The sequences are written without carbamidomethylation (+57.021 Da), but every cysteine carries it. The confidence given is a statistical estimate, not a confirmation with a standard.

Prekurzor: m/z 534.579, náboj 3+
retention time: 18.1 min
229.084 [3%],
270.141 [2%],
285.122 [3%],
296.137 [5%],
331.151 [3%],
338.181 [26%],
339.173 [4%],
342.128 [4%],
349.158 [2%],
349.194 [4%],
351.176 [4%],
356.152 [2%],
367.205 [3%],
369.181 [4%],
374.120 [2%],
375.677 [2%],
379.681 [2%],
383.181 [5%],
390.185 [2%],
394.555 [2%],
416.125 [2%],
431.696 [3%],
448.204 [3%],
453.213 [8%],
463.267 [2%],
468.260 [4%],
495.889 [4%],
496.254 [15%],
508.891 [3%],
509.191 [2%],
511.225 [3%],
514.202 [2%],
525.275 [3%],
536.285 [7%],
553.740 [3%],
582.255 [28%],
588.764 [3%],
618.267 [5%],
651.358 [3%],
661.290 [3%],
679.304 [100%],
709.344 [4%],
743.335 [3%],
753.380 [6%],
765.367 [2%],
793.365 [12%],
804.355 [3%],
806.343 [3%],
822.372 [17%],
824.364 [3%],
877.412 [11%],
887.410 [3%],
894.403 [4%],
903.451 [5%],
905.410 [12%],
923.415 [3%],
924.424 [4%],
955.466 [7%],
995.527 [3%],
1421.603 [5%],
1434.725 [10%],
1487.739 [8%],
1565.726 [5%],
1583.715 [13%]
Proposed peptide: GDILMFEDTGYQGR (low)
Fragment assignments: -

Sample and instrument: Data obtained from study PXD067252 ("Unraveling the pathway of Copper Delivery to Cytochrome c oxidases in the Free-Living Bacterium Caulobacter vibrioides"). The sample under study is from Caulobacter vibrioides NA1000. Conditions of this sample: strain: NA1000; material: whole cells. The sample was digested using trypsin. These spectra were measured on timsTOF Pro.